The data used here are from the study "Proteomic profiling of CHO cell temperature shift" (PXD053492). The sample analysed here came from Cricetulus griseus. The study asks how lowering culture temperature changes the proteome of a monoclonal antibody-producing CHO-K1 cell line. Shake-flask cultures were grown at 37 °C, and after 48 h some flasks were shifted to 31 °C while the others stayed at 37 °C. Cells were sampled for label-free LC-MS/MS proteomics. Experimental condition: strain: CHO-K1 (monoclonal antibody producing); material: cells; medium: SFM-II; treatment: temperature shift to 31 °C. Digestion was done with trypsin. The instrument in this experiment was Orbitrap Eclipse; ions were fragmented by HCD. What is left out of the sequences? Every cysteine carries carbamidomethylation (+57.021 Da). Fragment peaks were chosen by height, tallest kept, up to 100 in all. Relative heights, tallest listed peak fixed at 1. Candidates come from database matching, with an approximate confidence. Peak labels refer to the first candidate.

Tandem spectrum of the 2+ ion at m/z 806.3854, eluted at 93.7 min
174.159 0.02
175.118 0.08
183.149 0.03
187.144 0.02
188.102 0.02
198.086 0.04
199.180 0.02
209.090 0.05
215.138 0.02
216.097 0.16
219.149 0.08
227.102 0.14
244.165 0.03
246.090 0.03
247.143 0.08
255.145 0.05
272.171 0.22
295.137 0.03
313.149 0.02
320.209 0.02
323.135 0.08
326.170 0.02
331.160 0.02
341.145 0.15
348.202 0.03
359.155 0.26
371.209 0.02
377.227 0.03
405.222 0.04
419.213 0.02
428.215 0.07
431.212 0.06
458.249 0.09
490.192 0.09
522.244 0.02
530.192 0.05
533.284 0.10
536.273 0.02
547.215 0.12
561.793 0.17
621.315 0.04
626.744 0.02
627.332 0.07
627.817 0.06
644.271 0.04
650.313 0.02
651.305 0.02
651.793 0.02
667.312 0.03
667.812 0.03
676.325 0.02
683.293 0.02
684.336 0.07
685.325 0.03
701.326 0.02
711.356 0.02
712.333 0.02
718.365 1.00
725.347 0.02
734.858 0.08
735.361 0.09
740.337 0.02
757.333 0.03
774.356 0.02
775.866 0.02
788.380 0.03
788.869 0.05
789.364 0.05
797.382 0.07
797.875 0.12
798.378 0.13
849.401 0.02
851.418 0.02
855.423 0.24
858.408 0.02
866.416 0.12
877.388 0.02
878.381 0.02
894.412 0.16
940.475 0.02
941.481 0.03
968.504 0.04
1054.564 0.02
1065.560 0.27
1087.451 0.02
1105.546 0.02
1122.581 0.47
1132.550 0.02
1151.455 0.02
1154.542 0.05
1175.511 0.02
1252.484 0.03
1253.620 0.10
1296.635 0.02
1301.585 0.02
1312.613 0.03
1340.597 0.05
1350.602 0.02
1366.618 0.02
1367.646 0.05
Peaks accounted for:
- 175.118: y1
- 272.171: y2
- 458.249: y3
- 621.315: y4
- 718.365: y5
- 855.423: y6
- 428.215: y6^2
- 968.504: y7
- 1065.560: y8
- 533.284: y8^2
- 1122.581: y9
- 561.793: y9^2
- 1253.620: y10
- 684.336: y11^2
- 734.858: y12^2
- 359.155: b3
- 490.192: b4
- 547.215: b5
- 644.271: b6
- 894.412: b8
- 1340.597: b11
- 255.145: y2-NH3
- 1105.546: y9-NH3
- 227.102: b2-H2O
- 341.145: b3-H2O
- 530.192: b5-NH3
- 877.388: b8-NH3
- 331.160: a3
- 866.416: a8
- 1312.613: a11
- 797.382: parent-H2O^2
- 797.875: parent-NH3^2
- 188.102: int(TN-CO)
- 198.086: int(TN-H2O)
- 216.097: int(TN)
- 246.090: int(NM)
- 348.202: int(PLH)
- 405.222: int(GPLH)
- 735.361: y12^2+i
- 798.378: parent-NH3^2+i
Candidates, best first:
1. [Acetyl]-TTNMGPLHPYWPR (0.99)
Elemental formula: C74H106N20O19S | Monoisotopic mass: 1610.7664 Da | Mass error: -6.3 ppm | Intensity explained: 75% | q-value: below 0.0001 | Residues whose order the peaks leave open: none